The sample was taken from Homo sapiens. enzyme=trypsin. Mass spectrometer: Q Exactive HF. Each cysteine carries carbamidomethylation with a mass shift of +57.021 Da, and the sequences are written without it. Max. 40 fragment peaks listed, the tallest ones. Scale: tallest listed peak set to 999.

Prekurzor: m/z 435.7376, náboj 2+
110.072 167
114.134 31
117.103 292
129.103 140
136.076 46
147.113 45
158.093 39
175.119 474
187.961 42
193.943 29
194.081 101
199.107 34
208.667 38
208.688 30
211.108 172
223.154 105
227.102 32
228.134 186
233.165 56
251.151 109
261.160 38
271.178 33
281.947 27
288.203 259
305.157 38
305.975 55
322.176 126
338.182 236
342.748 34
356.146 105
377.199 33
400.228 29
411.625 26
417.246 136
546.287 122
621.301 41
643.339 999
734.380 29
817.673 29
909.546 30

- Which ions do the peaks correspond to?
  175.119 is y_1, 288.203 is y_2, 417.246 is y_3, 546.287 is y_4, 643.339 is y_5, 322.176 is y_5(2+), 228.134 is b_2, 158.093 is y_1-NH3, 271.178 is y_2-NH3, 377.199 is y_6-H2O(2+), 211.108 is b_2-NH3, 199.107 is internal PE-CO, 227.102 is internal PE, 356.146 is internal PEE

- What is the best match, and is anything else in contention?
  VQPEELR
Assignment confidence: almost certain